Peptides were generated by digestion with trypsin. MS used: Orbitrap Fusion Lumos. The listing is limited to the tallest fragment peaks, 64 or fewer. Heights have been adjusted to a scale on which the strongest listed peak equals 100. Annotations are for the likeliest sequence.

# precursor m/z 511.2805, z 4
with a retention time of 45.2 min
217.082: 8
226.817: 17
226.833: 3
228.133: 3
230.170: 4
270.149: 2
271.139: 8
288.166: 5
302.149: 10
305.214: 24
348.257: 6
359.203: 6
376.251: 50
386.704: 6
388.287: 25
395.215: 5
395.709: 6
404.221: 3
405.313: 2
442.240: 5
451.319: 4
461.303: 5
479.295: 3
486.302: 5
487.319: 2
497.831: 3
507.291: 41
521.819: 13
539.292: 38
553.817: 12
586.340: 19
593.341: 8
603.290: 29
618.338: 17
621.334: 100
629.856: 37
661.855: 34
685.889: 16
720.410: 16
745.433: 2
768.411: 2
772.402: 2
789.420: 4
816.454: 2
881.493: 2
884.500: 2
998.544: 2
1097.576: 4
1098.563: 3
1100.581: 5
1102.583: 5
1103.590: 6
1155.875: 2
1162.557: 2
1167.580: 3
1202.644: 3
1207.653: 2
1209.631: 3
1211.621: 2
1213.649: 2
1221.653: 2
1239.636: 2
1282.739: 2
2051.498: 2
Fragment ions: 288.166 -> y2 +P(ox)R, 359.203 -> y3 +A, 603.290 -> y5 +PM(ox), 302.149 -> y5(2+), 553.817 -> y7(2+) +AK(tmtpro), 618.338 -> y8(2+) +E, 661.855 -> y9(2+) +S, 768.411 -> y11(2+) +NV, 376.251 -> b1 +(tmtpro)-A, 507.291 -> b2 +M, 621.334 -> b3 +N, 271.139 -> y2-17, 442.240 -> y4-64, 539.292 -> y5-64, 270.149 -> y5-64(2+), 521.819 -> y7-64(2+), 586.340 -> y8-64(2+), 629.856 -> y9-64(2+), 789.420 -> b5-18, 348.257 -> a1, 479.295 -> a2, 593.341 -> a3, 217.082 -> int. SE, 305.214 -> cleaved tag
Suggested sequence: (tmtpro)-AMNVSEAK(tmtpro)PM(ox)AP(ox)R [70%]